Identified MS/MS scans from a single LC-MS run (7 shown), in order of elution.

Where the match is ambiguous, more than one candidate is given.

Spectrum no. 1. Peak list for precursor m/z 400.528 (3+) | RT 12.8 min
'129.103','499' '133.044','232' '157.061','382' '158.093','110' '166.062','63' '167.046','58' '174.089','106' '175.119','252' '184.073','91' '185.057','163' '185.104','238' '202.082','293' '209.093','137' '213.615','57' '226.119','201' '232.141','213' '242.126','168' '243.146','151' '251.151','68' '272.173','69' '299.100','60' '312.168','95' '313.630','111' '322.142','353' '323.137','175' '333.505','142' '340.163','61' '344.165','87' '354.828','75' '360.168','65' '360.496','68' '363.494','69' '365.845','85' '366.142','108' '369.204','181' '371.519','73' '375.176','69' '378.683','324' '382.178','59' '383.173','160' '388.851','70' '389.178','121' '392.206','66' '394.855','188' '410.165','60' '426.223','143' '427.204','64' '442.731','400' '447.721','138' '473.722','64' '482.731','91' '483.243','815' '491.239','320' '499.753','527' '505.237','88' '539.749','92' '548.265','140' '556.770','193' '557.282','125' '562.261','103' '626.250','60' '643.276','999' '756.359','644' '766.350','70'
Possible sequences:
1) SNNKLC[+57.0215]GGHGR (0.99)
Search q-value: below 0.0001 | Taxon: Dicentrarchus labrax
Assignments:
'129.103','499' [n/a] '133.044','232' [C(cam) immonium] '157.061','382' [n/a] '158.093','110' [y1-NH3] '166.062','63' [n/a] '167.046','58' [n/a] '174.089','106' [a2] '175.119','252' [y1] '184.073','91' [b2-H2O] '185.057','163' [b2-NH3] '185.104','238' [y3++] '202.082','293' [b2] '209.093','137' [n/a] '213.615','57' [y4++] '226.119','201' [n/a] '232.141','213' [y2] '242.126','168' [y5++] '243.146','151' [int NK] '251.151','68' [n/a] '272.173','69' [n/a] '299.100','60' [b3-NH3] '312.168','95' [n/a] '313.630','111' [y6-NH3++] '322.142','353' [y6++] '323.137','175' [n/a] '333.505','142' [y9+++] '340.163','61' [n/a] '344.165','87' [n/a] '354.828','75' [n/a] '360.168','65' [n/a] '360.496','68' [n/a] '363.494','69' [n/a] '365.845','85' [n/a] '366.142','108' [n/a] '369.204','181' [y3] '371.519','73' [y10+++] '375.176','69' [n/a] '378.683','324' [y7++] '382.178','59' [n/a] '383.173','160' [n/a] '388.851','70' [n/a] '389.178','121' [n/a] '392.206','66' [n/a] '394.855','188' [p-NH3+++] '410.165','60' [n/a] '426.223','143' [y4] '427.204','64' [n/a] '442.731','400' [y8++] '447.721','138' [n/a] '473.722','64' [n/a] '482.731','91' [n/a] '483.243','815' [y5] '491.239','320' [y9-NH3++] '499.753','527' [y9++] '505.237','88' [n/a] '539.749','92' [n/a] '548.265','140' [y10-NH3++] '556.770','193' [y10++] '557.282','125' [n/a] '562.261','103' [n/a] '626.250','60' [y6-NH3] '643.276','999' [y6] '756.359','644' [y7] '766.350','70' [n/a]

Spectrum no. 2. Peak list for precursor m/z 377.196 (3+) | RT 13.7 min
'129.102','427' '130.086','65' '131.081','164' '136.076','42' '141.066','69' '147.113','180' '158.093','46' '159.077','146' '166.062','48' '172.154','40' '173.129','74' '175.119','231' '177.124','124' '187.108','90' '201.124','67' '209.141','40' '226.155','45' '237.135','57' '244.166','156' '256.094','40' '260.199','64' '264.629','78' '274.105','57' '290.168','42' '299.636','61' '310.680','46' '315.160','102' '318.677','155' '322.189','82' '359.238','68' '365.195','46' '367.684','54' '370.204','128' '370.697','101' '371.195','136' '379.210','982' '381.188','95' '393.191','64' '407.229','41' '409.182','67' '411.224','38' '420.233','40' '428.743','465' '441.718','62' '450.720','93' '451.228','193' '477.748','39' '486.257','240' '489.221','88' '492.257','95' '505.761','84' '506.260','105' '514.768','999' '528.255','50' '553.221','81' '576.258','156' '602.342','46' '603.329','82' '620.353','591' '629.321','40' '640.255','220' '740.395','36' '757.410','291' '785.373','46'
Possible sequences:
1) TGDVHGRYPK (0.99)
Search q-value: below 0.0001
Assignments:
'129.102','427' [y1-H2O] '130.086','65' [y1-NH3] '131.081','164' [a2] '136.076','42' [Y immonium] '141.066','69' [b2-H2O] '147.113','180' [y1] '158.093','46' [n/a] '159.077','146' [b2] '166.062','48' [n/a] '172.154','40' [n/a] '173.129','74' [n/a] '175.119','231' [n/a] '177.124','124' [n/a] '187.108','90' [n/a] '201.124','67' [n/a] '209.141','40' [int VH-CO] '226.155','45' [y2-H2O] '237.135','57' [int VH] '244.166','156' [y2] '256.094','40' [b3-H2O] '260.199','64' [n/a] '264.629','78' [n/a] '274.105','57' [b3] '290.168','42' [n/a] '299.636','61' [n/a] '310.680','46' [y5++] '315.160','102' [n/a] '318.677','155' [n/a] '322.189','82' [n/a] '359.238','68' [n/a] '365.195','46' [n/a] '367.684','54' [n/a] '370.204','128' [n/a] '370.697','101' [y6-NH3++] '371.195','136' [p-H2O+++] '379.210','982' [y6++] '381.188','95' [n/a] '393.191','64' [n/a] '407.229','41' [y3] '409.182','67' [int GDVH] '411.224','38' [n/a] '420.233','40' [y7-NH3++] '428.743','465' [y7++] '441.718','62' [n/a] '450.720','93' [n/a] '451.228','193' [n/a] '477.748','39' [y8-NH3++] '486.257','240' [y8++] '489.221','88' [n/a] '492.257','95' [n/a] '505.761','84' [y9-H2O++] '506.260','105' [y9-H2O++ iso1] '514.768','999' [y9++] '528.255','50' [n/a] '553.221','81' [n/a] '576.258','156' [n/a] '602.342','46' [n/a] '603.329','82' [y5-NH3] '620.353','591' [y5] '629.321','40' [n/a] '640.255','220' [n/a] '740.395','36' [n/a] '757.410','291' [y6] '785.373','46' [n/a]

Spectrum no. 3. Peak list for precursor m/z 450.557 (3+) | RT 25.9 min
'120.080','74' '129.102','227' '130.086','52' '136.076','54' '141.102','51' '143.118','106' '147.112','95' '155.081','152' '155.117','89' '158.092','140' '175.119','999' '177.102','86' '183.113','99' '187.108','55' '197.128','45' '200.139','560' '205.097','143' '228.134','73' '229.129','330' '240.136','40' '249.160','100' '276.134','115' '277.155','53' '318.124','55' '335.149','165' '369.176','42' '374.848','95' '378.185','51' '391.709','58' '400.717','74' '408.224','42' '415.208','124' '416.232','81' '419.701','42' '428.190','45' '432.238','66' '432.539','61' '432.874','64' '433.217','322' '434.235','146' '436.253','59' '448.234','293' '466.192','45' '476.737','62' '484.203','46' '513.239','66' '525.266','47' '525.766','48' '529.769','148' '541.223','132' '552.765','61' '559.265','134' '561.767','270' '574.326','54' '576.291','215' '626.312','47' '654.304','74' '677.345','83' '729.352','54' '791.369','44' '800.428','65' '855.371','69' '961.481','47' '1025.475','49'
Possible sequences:
1) EDKEGLTQIC[+57.0215]R as its M+1 isotope (0.90)
Assignments:
'120.080','74' [n/a] '129.102','227' [n/a] '130.086','52' [n/a] '136.076','54' [n/a] '141.102','51' [n/a] '143.118','106' [n/a] '147.112','95' [n/a] '155.081','152' [n/a] '155.117','89' [n/a] '158.092','140' [y1-NH3] '175.119','999' [y1] '177.102','86' [n/a] '183.113','99' [n/a] '187.108','55' [n/a] '197.128','45' [n/a] '200.139','560' [n/a] '205.097','143' [n/a] '228.134','73' [n/a] '229.129','330' [n/a] '240.136','40' [n/a] '249.160','100' [n/a] '276.134','115' [n/a] '277.155','53' [n/a] '318.124','55' [y2-NH3] '335.149','165' [y2] '369.176','42' [n/a] '374.848','95' [n/a] '378.185','51' [b7-H2O++] '391.709','58' [n/a] '400.717','74' [n/a] '408.224','42' [n/a] '415.208','124' [n/a] '416.232','81' [n/a] '419.701','42' [n/a] '428.190','45' [n/a] '432.238','66' [n/a] '432.539','61' [n/a] '432.874','64' [n/a] '433.217','322' [n/a] '434.235','146' [n/a] '436.253','59' [n/a] '448.234','293' [y3] '466.192','45' [n/a] '476.737','62' [n/a] '484.203','46' [b4-H2O] '513.239','66' [n/a] '525.266','47' [n/a] '525.766','48' [n/a] '529.769','148' [n/a] '541.223','132' [b5-H2O] '552.765','61' [n/a] '559.265','134' [y4-NH3] '561.767','270' [n/a] '574.326','54' [n/a] '576.291','215' [y4] '626.312','47' [n/a] '654.304','74' [b6-H2O] '677.345','83' [y5] '729.352','54' [n/a] '791.369','44' [n/a] '800.428','65' [n/a] '855.371','69' [n/a] '961.481','47' [n/a] '1025.475','49' [n/a]

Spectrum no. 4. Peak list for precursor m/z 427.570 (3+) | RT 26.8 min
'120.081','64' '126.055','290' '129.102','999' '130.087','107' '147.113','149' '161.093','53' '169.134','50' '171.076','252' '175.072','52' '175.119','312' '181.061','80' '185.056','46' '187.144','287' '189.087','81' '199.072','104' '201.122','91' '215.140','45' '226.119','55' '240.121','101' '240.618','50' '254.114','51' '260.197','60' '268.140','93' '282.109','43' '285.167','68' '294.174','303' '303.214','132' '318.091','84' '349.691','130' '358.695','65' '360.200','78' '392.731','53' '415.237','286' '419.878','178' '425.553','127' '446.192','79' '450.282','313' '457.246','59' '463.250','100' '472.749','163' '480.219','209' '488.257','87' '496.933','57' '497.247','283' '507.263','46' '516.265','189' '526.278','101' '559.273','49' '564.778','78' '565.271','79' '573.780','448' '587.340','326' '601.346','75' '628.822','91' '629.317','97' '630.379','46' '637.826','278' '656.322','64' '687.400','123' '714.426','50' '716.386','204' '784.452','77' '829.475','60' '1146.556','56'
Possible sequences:
1) QRPDPGEQLIK (0.99)
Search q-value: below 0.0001 | Taxon: Dicentrarchus labrax
Assignments:
'120.081','64' [n/a] '126.055','290' [n/a] '129.102','999' [y1-H2O] '130.087','107' [y1-NH3] '147.113','149' [y1] '161.093','53' [n/a] '169.134','50' [n/a] '171.076','252' [n/a] '175.072','52' [n/a] '175.119','312' [n/a] '181.061','80' [n/a] '185.056','46' [n/a] '187.144','287' [y3++] '189.087','81' [n/a] '199.072','104' [n/a] '201.122','91' [n/a] '215.140','45' [n/a] '226.119','55' [n/a] '240.121','101' [b4-H2O++] '240.618','50' [b4-NH3++] '254.114','51' [n/a] '260.197','60' [y2] '268.140','93' [b2-NH3] '282.109','43' [n/a] '285.167','68' [b2] '294.174','303' [n/a] '303.214','132' [n/a] '318.091','84' [n/a] '349.691','130' [n/a] '358.695','65' [n/a] '360.200','78' [n/a] '392.731','53' [y7++] '415.237','286' [n/a] '419.878','178' [n/a] '425.553','127' [n/a] '446.192','79' [n/a] '450.282','313' [n/a] '457.246','59' [n/a] '463.250','100' [n/a] '472.749','163' [n/a] '480.219','209' [b4-NH3] '488.257','87' [n/a] '496.933','57' [n/a] '497.247','283' [b4] '507.263','46' [n/a] '516.265','189' [n/a] '526.278','101' [n/a] '559.273','49' [n/a] '564.778','78' [n/a] '565.271','79' [n/a] '573.780','448' [n/a] '587.340','326' [n/a] '601.346','75' [n/a] '628.822','91' [n/a] '629.317','97' [n/a] '630.379','46' [y5] '637.826','278' [n/a] '656.322','64' [n/a] '687.400','123' [y6] '714.426','50' [n/a] '716.386','204' [n/a] '784.452','77' [y7] '829.475','60' [n/a] '1146.556','56' [n/a]

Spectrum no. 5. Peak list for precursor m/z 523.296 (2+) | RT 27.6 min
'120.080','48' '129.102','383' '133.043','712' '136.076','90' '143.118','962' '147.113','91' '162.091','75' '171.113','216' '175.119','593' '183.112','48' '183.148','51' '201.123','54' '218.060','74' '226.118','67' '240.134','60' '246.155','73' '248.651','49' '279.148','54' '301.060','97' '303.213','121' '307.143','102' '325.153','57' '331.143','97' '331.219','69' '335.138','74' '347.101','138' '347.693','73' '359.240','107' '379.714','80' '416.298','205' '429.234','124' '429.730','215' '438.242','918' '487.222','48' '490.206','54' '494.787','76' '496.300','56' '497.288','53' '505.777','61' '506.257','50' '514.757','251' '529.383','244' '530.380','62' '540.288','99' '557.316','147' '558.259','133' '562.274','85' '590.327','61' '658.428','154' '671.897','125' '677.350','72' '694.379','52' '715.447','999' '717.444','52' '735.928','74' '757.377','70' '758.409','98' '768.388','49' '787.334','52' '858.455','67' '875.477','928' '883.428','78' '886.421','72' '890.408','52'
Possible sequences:
1) GLC[+57.0215]GEIIKR (0.99)
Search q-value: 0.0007 | Taxon: Dicentrarchus labrax
Assignments:
'120.080','48' [n/a] '129.102','383' [n/a] '133.043','712' [C(cam) immonium] '136.076','90' [n/a] '143.118','962' [a2] '147.113','91' [n/a] '162.091','75' [n/a] '171.113','216' [b2] '175.119','593' [y1] '183.112','48' [n/a] '183.148','51' [n/a] '201.123','54' [n/a] '218.060','74' [int C[+57.0215]G] '226.118','67' [n/a] '240.134','60' [n/a] '246.155','73' [n/a] '248.651','49' [n/a] '279.148','54' [n/a] '301.060','97' [n/a] '303.213','121' [y2] '307.143','102' [n/a] '325.153','57' [n/a] '331.143','97' [b3] '331.219','69' [n/a] '335.138','74' [n/a] '347.101','138' [int C[+57.0215]GE] '347.693','73' [n/a] '359.240','107' [n/a] '379.714','80' [n/a] '416.298','205' [y3] '429.234','124' [y7-H2O++] '429.730','215' [y7-NH3++] '438.242','918' [y7++] '487.222','48' [n/a] '490.206','54' [n/a] '494.787','76' [y8++] '496.300','56' [n/a] '497.288','53' [n/a] '505.777','61' [n/a] '506.257','50' [n/a] '514.757','251' [n/a] '529.383','244' [y4] '530.380','62' [n/a] '540.288','99' [n/a] '557.316','147' [n/a] '558.259','133' [n/a] '562.274','85' [n/a] '590.327','61' [n/a] '658.428','154' [y5] '671.897','125' [n/a] '677.350','72' [n/a] '694.379','52' [n/a] '715.447','999' [y6] '717.444','52' [n/a] '735.928','74' [n/a] '757.377','70' [n/a] '758.409','98' [n/a] '768.388','49' [n/a] '787.334','52' [n/a] '858.455','67' [y7-NH3] '875.477','928' [y7] '883.428','78' [n/a] '886.421','72' [n/a] '890.408','52' [n/a]

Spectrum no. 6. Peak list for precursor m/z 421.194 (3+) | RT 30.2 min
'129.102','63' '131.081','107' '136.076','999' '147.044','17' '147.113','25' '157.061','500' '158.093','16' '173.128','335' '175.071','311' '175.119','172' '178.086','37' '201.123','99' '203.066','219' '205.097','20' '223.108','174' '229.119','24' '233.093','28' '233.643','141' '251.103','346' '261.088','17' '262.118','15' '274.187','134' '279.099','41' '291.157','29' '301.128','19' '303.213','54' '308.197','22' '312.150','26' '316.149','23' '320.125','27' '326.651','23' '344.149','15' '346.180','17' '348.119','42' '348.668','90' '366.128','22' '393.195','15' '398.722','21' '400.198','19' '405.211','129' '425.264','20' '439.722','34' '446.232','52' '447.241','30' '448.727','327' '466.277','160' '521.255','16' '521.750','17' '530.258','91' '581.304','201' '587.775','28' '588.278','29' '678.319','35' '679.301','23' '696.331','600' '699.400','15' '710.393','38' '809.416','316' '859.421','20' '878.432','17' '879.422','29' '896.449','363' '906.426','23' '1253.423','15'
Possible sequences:
1) SDYSLDDYKR (0.99)
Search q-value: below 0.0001
Assignments:
'129.102','63' [n/a] '131.081','107' [n/a] '136.076','999' [Y immonium] '147.044','17' [n/a] '147.113','25' [n/a] '157.061','500' [n/a] '158.093','16' [y1-NH3] '173.128','335' [int SL-CO] '175.071','311' [a2] '175.119','172' [y1] '178.086','37' [n/a] '201.123','99' [int SL] '203.066','219' [b2] '205.097','20' [n/a] '223.108','174' [int YS-CO] '229.119','24' [int LD] '233.093','28' [int YS-H2O] '233.643','141' [y3++] '251.103','346' [int YS] '261.088','17' [n/a] '262.118','15' [n/a] '274.187','134' [n/a] '279.099','41' [int DY] '291.157','29' [y4++] '301.128','19' [n/a] '303.213','54' [y2] '308.197','22' [n/a] '312.150','26' [n/a] '316.149','23' [int SLD] '320.125','27' [n/a] '326.651','23' [n/a] '344.149','15' [n/a] '346.180','17' [n/a] '348.119','42' [b3-H2O] '348.668','90' [y5++] '366.128','22' [b3] '393.195','15' [n/a] '398.722','21' [n/a] '400.198','19' [n/a] '405.211','129' [y6++] '425.264','20' [n/a] '439.722','34' [y7-H2O++] '446.232','52' [n/a] '447.241','30' [n/a] '448.727','327' [y7++] '466.277','160' [y3] '521.255','16' [y8-H2O++] '521.750','17' [y8-NH3++] '530.258','91' [y8++] '581.304','201' [y4] '587.775','28' [y9++] '588.278','29' [y9++ iso1] '678.319','35' [y5-H2O] '679.301','23' [y5-NH3] '696.331','600' [y5] '699.400','15' [n/a] '710.393','38' [n/a] '809.416','316' [y6] '859.421','20' [n/a] '878.432','17' [y7-H2O] '879.422','29' [y7-NH3] '896.449','363' [y7] '906.426','23' [n/a] '1253.423','15' [n/a]

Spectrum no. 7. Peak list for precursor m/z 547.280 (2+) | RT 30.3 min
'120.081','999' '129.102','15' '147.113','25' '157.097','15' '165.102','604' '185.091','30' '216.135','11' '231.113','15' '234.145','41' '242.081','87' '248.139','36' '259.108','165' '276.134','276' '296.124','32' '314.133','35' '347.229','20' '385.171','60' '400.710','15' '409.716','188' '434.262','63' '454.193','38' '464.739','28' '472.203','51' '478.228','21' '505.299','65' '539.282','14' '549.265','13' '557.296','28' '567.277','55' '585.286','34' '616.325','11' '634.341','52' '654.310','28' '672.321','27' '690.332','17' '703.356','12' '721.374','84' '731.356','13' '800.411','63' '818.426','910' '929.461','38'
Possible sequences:
1) FQPSEASLSK (0.99)
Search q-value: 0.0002 | Taxon: Dicentrarchus labrax
Assignments:
'120.081','999' [F immonium] '129.102','15' [y1-H2O] '147.113','25' [y1] '157.097','15' [int PS-CO] '165.102','604' [n/a] '185.091','30' [int PS] '216.135','11' [y2-H2O] '231.113','15' [n/a] '234.145','41' [y2] '242.081','87' [n/a] '248.139','36' [a2] '259.108','165' [b2-NH3] '276.134','276' [b2] '296.124','32' [int PSE-H2O] '314.133','35' [int PSE] '347.229','20' [y3] '385.171','60' [int PSEA] '400.710','15' [y8-H2O++] '409.716','188' [y8++] '434.262','63' [y4] '454.193','38' [n/a] '464.739','28' [y9-H2O++] '472.203','51' [int PSEAS] '478.228','21' [n/a] '505.299','65' [y5] '539.282','14' [n/a] '549.265','13' [n/a] '557.296','28' [n/a] '567.277','55' [n/a] '585.286','34' [int PSEASL] '616.325','11' [y6-H2O] '634.341','52' [y6] '654.310','28' [n/a] '672.321','27' [n/a] '690.332','17' [n/a] '703.356','12' [y7-H2O] '721.374','84' [y7] '731.356','13' [n/a] '800.411','63' [y8-H2O] '818.426','910' [y8] '929.461','38' [y9-NH3]

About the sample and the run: The biological source of the sample is Dicentrarchus labrax. Serum proteins run briefly into SDS-PAGE, excised as a single band, trypsin digested; peptides separated by reverse-phase nanoLC (Vanquish Neo) and analysed label-free on an Orbitrap Exploris 480. Sample conditions: material: blood serum. The protein sample was treated with trypsin for digestion. The instrument was Orbitrap Exploris 480.